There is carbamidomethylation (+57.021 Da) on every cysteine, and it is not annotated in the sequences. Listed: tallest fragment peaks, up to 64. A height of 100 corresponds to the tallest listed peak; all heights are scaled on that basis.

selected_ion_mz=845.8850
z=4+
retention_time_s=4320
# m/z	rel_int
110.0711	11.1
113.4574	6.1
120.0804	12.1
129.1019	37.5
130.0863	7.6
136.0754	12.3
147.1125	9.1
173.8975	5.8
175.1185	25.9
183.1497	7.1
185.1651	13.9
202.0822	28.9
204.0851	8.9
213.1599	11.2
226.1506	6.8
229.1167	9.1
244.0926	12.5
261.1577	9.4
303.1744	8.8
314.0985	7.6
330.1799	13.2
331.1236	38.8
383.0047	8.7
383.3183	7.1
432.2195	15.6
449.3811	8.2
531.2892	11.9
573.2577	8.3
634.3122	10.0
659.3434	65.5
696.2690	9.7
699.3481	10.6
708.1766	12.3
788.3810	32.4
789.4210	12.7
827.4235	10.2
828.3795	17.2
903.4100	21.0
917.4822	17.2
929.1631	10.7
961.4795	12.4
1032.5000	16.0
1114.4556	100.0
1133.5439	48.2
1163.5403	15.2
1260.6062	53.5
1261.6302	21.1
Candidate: IVSETTQCLEMEAEEREEEALDEGAVEQR, probability 0.90
Modifications: only the fixed ones
Explained intensity: 27%
Bond coverage: 9 of 28
Protein match: Uncharacterized protein LOC409665 isoform X1 (LOC409665, A0A7M7MUX1)
Protein positions: 599-627
Organism: Apis mellifera
Order not shown by the fragments: I1-V2, S3-L9, E10-L21, G24-A25
Ion assignments:
175.1185	y1
303.1744	y2
432.2195	y3
531.2892	y4
659.3434	y6
330.1799	y6^2+
788.3810	y7
903.4100	y8
213.1599	b2
1032.5000	b9
185.1651	a2

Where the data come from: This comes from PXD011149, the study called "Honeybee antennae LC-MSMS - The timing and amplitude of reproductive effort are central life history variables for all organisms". Sample from Apis mellifera. Cleaved with trypsin. For these measurements the instrument was Q Exactive.